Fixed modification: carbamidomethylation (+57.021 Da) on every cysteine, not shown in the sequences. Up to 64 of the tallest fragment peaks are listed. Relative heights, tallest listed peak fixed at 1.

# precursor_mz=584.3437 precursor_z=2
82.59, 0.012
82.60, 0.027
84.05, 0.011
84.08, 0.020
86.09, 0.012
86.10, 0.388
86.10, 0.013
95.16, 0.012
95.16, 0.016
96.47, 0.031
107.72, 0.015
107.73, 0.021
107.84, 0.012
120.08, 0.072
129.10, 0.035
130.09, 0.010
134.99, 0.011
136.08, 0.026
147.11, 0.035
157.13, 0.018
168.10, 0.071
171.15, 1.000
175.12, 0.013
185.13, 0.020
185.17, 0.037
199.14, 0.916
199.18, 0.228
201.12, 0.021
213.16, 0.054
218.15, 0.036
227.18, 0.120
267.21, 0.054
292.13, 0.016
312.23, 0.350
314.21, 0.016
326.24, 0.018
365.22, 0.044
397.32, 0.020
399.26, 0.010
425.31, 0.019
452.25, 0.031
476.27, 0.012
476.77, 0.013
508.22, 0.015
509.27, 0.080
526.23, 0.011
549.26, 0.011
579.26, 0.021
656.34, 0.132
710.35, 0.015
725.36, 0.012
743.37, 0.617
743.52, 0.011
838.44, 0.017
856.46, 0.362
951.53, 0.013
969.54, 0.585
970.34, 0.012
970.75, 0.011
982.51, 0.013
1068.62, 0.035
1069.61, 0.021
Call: VVLISFGSFAK
How sure: almost certain
Elemental formula: C57H90N12O14
Theoretical neutral mass: 1166.6699 Da
Error: +2.5 ppm
Species: Pristionchus pacificus
Precursor neutral mass: 1166.673 Da
Assignments:
mz,ion
84.08,imm(K-17)
86.10,imm(L/I)
120.08,imm(F)
129.10,y1-18
130.09,y1-17
147.11,y1
171.15,a2
185.17,internal VL-28
199.14,b2
199.18,internal LI-28
201.12,y2-17
213.16,internal VL
218.15,y2
227.18,internal LI
292.13,internal SFG
312.23,b3
314.21,internal LIS
326.24,internal VLI
365.22,y3
397.32,a4
425.31,b4
452.25,y4
476.27,y9-18^2+
476.77,y9-18^2+ isotope
509.27,y5
656.34,y6
725.36,y7-18
743.37,y7
838.44,y8-18
856.46,y8
951.53,y9-18
969.54,y9
1068.62,y10

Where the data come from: Species in the dataset: Caenorhabditis briggsae and Pristionchus pacificus. Conditions of this sample: material: whole animals (gravid adults); genotype: wild type; treatment: IgG control (rabbit IgG); time: adult; extract: immunoprecipitation. enzyme=trypsin. Run on Q Exactive Plus, fragmented with HCD.